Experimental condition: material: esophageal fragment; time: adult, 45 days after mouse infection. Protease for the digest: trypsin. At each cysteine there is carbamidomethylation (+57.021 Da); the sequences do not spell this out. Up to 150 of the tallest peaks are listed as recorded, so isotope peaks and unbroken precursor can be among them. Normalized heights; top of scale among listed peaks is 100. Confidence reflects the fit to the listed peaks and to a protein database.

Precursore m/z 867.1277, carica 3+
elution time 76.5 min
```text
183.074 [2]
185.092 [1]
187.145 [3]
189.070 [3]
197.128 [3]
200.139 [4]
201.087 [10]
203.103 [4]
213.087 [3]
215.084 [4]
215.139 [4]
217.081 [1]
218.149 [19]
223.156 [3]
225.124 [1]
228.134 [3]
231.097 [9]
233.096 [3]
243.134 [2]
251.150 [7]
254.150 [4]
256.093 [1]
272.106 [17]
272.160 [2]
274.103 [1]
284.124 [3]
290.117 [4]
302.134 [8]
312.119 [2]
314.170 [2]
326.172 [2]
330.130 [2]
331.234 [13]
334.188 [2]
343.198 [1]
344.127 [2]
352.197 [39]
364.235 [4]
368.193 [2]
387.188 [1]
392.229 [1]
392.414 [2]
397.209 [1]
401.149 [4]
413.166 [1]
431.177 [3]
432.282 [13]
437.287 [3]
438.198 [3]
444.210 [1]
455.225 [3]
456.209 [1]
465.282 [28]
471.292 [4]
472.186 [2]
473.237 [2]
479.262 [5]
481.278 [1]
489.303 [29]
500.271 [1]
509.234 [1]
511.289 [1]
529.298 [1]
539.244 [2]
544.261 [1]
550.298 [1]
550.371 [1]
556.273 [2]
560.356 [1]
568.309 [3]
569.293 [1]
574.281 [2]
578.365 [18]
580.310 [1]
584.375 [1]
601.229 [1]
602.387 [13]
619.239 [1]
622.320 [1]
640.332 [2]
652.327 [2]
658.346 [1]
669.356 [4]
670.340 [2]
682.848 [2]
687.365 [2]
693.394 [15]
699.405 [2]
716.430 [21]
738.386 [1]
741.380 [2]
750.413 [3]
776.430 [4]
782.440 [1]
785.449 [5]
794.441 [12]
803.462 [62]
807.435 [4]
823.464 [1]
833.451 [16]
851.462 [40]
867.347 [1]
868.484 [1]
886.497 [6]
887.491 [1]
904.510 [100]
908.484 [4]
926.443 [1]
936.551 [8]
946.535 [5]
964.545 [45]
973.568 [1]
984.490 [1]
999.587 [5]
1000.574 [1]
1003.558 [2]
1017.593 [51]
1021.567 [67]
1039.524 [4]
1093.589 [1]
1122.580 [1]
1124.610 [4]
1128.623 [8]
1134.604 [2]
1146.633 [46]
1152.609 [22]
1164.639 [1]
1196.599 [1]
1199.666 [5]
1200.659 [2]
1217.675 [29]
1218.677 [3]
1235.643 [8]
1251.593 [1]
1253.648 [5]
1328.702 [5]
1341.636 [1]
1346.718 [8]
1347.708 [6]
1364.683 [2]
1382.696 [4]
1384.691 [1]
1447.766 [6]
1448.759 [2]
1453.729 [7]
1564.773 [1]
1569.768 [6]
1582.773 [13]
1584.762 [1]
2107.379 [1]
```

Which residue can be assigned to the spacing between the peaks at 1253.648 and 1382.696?
Observed 129.048, residue mass 129.043, matched to glutamate (E).

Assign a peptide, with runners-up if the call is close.
  TLHIIDTGIGMTEAELTSNLGTIAK: 0.99

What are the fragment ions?
187.145 (a2); 189.070 (GM internal); 197.128 (b2-H2O); 200.139 (y2-H2O); 201.087 (EA internal); 203.103 (TE-CO internal); 213.087 (TE-H2O internal); 215.084 (MT-H2O internal); 215.139 (b2); 217.081 (DT internal); 218.149 (y2); 223.156 (LH-CO internal); 225.124 (EL-H2O internal); 228.134 (NL internal); 231.097 (TE internal); 233.096 (MT internal); 243.134 (EL internal); 251.150 (LH internal); 254.150 (TGI-H2O internal); 256.093 (DTG-H2O internal); 272.106 (GMT-H2O internal); 272.160 (TGI internal); 274.103 (DTG internal); 284.124 (TEA-H2O internal); 290.117 (GMT internal); 302.134 (TEA internal); 312.119 (EAE-H2O internal); 314.170 (AEL internal); 330.130 (EAE internal); 331.234 (y3); 334.188 (b3-H2O); 343.198 (GTIA internal); 352.197 (b3); 364.235 (LHI internal); 387.188 (IDTG internal); 431.177 (TEAE internal); 432.282 (y4); 437.287 (a4); 465.282 (b4); 471.292 (y5-H2O); 479.262 (HIID internal); 489.303 (y5); 511.289 (b10++); 550.371 (a5); 560.356 (b5-H2O); 578.365 (b5); 584.375 (y6-H2O); 602.387 (y6); 682.848 (b13-H2O++); 693.394 (b6); 699.405 (y7-NH3); 716.430 (y7); 776.430 (b7-H2O); 785.449 (y8-H2O); 794.441 (b7); 803.462 (y8); 823.464 (a8); 833.451 (b8-H2O); 851.462 (b8); 886.497 (y9-H2O); 904.510 (y9); 936.551 (a9); 946.535 (b9-H2O); 964.545 (b9); 999.587 (y10-H2O); 1000.574 (y10-NH3); 1003.558 (b10-H2O); 1017.593 (y10); 1021.567 (b10); 1124.610 (a11); 1128.623 (y11-H2O); 1134.604 (b11-H2O); 1146.633 (y11); 1152.609 (b11); 1199.666 (y12-H2O); 1200.659 (y12-H2O iso1); 1217.675 (y12); 1218.677 (y12 iso1); 1235.643 (b12-H2O); 1253.648 (b12); 1328.702 (y13-H2O); 1346.718 (y13); 1364.683 (b13-H2O); 1382.696 (b13); 1447.766 (y14); 1448.759 (y14 iso1); 1453.729 (b14); 1564.773 (b15-H2O); 1582.773 (b15)

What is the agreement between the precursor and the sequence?
Theoretical m/z = 867.1264, thus error = +1.5 ppm.

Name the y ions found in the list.
y2, y3, y4, y5, y6, y7, y8, y9, y10, y11, y12, y13 and y14.

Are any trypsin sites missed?
None.